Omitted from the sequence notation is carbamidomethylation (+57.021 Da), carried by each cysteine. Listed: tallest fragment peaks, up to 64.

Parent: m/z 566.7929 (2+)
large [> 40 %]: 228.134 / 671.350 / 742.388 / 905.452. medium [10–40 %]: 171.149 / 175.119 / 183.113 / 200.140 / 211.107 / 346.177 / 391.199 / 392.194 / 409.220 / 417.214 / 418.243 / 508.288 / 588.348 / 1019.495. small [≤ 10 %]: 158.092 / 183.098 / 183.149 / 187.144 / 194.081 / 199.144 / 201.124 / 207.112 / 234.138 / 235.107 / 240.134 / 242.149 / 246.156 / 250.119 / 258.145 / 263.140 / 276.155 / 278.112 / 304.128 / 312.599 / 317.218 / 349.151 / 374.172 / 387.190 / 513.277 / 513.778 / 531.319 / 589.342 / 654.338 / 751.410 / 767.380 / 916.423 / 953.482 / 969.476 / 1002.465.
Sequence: LNYAYVYAR
Reliability: secure
Mods: none
Monoisotopic mass: 1131.5713 Da
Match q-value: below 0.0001
Protein: Glutamate synthase subunit alpha (ENJ61_06565, A0A7C5Q2P5)
Protein positions: 184-192
Protein's organism: Aquifex aeolicus
Explained peaks:
* 158.09 = y1-NH3
* 175.12 = y1
* 200.14 = a2
* 207.11 = internal-YA-CO
* 211.11 = b2-NH3
* 228.13 = b2
* 235.11 = internal-YA
* 246.16 = y2
* 250.12 = internal-NY-CO
* 263.14 = internal-YV
* 278.11 = internal-NY
* 349.15 = internal-NYA
* 374.17 = b3-NH3
* 391.20 = b3
* 392.19 = y3-NH3
* 409.22 = y3
* 508.29 = y4
* 671.35 = y5
* 742.39 = y6
* 905.45 = y7
* 1002.47 = y8-NH3
* 1019.50 = y8

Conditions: The specimen is from Aquifex aeolicus. The sample: strain: VF5; material: cells; medium: SME mineral medium with H2/CO2 and thiosulfate; time: late exponential phase; extract: soluble fraction. Digestion enzyme: trypsin. Run on Q Exactive, fragmented with HCD.